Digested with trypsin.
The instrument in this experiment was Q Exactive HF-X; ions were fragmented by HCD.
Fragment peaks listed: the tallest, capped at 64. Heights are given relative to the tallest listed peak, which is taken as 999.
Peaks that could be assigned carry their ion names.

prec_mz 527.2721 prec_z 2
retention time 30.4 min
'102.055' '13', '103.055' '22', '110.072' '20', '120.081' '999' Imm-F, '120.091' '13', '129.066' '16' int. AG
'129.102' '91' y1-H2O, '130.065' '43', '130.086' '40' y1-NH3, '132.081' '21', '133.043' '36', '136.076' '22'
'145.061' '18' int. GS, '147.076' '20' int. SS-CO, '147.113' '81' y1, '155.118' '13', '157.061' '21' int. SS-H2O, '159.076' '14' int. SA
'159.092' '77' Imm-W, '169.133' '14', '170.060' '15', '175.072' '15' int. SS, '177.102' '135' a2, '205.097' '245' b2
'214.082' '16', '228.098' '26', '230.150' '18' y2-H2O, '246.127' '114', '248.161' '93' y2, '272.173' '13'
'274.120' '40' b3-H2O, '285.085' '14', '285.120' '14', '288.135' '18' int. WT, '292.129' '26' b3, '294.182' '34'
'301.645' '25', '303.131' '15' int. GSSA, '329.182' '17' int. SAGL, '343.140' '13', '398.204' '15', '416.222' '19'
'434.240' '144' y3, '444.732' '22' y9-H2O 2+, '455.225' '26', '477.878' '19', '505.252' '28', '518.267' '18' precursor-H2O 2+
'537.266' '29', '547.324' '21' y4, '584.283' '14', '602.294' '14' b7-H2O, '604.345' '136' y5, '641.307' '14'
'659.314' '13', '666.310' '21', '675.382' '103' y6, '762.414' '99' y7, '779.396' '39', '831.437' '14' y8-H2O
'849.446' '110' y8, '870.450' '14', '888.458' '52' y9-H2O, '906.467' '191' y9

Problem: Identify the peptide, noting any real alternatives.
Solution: FGSSAGLWTK, 99%

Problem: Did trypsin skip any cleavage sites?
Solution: Missed sites: 0.

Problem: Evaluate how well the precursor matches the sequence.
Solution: The theoretical m/z is 527.2718, which gives an error of +0.5 ppm.

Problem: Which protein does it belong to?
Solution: Olfactomedin-like protein 3 (olfml3, B5MFE9), residues 148 to 157 (shared; other genes: 2).